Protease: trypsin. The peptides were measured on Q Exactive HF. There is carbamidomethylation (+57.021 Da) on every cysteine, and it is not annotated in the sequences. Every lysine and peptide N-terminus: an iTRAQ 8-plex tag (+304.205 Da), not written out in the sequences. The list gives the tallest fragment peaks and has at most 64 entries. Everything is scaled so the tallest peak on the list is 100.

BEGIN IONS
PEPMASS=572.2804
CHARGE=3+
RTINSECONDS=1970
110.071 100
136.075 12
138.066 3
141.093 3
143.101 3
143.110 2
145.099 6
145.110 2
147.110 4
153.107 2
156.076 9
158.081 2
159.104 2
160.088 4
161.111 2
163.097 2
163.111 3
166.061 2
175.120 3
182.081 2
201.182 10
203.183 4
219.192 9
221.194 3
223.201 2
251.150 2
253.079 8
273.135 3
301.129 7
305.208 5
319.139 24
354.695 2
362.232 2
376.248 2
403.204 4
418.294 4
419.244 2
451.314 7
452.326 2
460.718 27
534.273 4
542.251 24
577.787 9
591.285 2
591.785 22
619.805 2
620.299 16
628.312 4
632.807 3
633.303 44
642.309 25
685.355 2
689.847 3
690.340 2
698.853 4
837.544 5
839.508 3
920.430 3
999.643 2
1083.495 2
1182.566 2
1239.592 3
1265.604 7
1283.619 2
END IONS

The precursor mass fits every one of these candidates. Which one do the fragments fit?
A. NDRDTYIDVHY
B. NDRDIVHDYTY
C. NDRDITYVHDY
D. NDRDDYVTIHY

Candidate D, NDRDDYVTIHY.

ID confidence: almost certain
Fragment ions: 110.071 -> immonium H, 633.303 -> b8-H2O²⁺, 460.718 -> b5²⁺, 642.309 -> b8²⁺, 319.139 -> y2, 542.251 -> b6²⁺, 591.785 -> b7²⁺, 136.075 -> immonium Y, 301.129 -> y2-H2O, 1265.604 -> b8-H2O, 403.204 -> b4²⁺, 534.273 -> b2, 698.853 -> b9²⁺, 689.847 -> b9-H2O²⁺, 920.430 -> b5, 1083.495 -> b6, 251.150 -> internal-IH, 1283.619 -> b8, 182.081 -> y1, 1182.566 -> b7, 591.285 -> y9²⁺, 690.340 -> b9-NH3²⁺